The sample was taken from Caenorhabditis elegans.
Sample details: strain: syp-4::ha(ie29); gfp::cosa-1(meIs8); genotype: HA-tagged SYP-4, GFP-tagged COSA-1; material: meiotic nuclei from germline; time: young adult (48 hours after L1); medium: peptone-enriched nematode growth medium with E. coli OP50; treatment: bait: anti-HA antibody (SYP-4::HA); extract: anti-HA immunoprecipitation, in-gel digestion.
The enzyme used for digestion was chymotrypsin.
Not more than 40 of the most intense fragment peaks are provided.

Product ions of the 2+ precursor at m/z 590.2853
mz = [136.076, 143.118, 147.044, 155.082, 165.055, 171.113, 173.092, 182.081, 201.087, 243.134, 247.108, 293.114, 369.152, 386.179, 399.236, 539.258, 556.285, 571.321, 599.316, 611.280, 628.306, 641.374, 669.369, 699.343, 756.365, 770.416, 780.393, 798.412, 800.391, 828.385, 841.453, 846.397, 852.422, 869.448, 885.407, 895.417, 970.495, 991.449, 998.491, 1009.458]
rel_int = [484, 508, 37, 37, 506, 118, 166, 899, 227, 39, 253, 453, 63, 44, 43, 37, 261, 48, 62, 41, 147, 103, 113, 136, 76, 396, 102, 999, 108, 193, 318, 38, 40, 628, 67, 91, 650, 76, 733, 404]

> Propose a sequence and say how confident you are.
GLNDRLEAEY
ID confidence: secure
Other contenders: none close

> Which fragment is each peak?
136.08: imm Y, 143.12: a2, 171.11: b2, 173.09: internal EA-CO, 182.08: y1, 201.09: internal EA, 243.13: internal LE, 293.11: y2-H2O, 386.18: internal NDR, 399.24: internal RLE, 539.26: b5-NH3, 556.29: b5, 641.37: a6, 669.37: b6, 770.42: a7, 780.39: y6, 798.41: b7, 841.45: a8, 852.42: b8-NH3, 869.45: b8, 895.42: y7, 970.50: a9, 991.45: y8-H2O, 998.49: b9, 1009.46: y8

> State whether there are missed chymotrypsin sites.
The chain stayed uncut after L2 and L6, which makes 2.